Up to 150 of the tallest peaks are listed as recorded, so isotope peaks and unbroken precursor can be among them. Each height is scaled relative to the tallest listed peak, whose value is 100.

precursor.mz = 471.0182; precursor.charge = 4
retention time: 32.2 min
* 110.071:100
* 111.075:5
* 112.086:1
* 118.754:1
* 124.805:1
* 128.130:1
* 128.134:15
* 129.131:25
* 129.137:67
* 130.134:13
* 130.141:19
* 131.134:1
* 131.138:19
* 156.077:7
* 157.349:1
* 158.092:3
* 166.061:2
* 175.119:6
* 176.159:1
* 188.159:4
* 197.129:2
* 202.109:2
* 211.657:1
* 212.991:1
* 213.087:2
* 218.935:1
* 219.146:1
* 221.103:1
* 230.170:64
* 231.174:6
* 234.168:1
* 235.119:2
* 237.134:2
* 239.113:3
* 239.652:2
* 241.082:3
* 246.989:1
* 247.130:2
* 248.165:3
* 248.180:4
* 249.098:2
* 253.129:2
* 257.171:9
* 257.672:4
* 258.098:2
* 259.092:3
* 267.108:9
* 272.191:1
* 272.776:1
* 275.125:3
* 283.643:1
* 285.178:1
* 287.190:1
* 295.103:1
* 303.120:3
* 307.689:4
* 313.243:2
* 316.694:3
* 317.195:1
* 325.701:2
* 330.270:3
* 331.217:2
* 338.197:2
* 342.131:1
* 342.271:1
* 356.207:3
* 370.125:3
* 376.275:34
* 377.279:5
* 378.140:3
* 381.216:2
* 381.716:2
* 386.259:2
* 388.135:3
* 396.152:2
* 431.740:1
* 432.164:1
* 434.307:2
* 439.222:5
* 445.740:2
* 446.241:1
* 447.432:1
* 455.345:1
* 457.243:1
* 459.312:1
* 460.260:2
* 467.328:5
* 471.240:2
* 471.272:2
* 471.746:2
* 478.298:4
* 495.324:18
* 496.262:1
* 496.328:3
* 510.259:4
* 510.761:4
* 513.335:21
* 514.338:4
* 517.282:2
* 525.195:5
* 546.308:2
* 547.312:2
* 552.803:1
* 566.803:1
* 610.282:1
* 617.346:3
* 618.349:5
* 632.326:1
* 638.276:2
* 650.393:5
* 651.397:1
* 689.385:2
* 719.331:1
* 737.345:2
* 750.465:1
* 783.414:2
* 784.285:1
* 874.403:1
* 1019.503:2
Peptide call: K[+229.1629]HHEEEIVHHK[+229.1629]
Reliability: 0.80
Also possible: [+229.1629]-KHHEEEIVHHK[+229.1629], probability 0.15
The fragments leave the site open.
Annotated peaks for the leading candidate:
376.275: y1
513.335: y2
257.171: y2(2+)
650.393: y3
325.701: y3(2+)
495.324: b2
248.165: b2(2+)
316.694: b3(2+)
381.216: b4(2+)
445.740: b5(2+)
1019.503: b6
510.259: b6(2+)
566.803: b7(2+)
478.298: b2-NH3
239.652: b2-NH3(2+)
307.689: b3-H2O(2+)
330.270: a1
467.328: a2
237.134: internal VH
239.113: internal HE-CO
241.082: internal EE-H2O
247.130: internal HH-CO
249.098: internal HE-H2O
259.092: internal EE
267.108: internal HE
275.125: internal HH
370.125: internal EEE-H2O
378.140: internal HEE-H2O
388.135: internal EEE
396.152: internal HEE
525.195: internal HEEE
110.071: imm H
230.170: tag ion
128.130: reporter ion
128.134: reporter ion
129.131: reporter ion
129.137: reporter ion
130.134: reporter ion
130.141: reporter ion
131.134: reporter ion
131.138: reporter ion
111.075: imm H M+1
231.174: tag ion M+1
257.672: y2(2+) M+1
317.195: b3(2+) M+1
377.279: y1 M+1
381.716: b4(2+) M+1
446.241: b5(2+) M+1
496.328: b2 M+1
510.761: b6(2+) M+1
514.338: y2 M+1
651.397: y3 M+1

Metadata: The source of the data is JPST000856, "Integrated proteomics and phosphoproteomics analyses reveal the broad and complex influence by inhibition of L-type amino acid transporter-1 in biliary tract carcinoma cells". organism=Homo sapiens. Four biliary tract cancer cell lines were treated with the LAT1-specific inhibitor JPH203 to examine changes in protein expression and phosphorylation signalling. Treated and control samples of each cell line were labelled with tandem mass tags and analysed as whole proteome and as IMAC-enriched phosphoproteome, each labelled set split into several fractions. Sample conditions: strain: KKU-213; material: biliary tract cancer cells; extract: whole proteome. Peptides were generated by digestion with trypsin. The mass spectrometer used for acquisition was Q Exactive.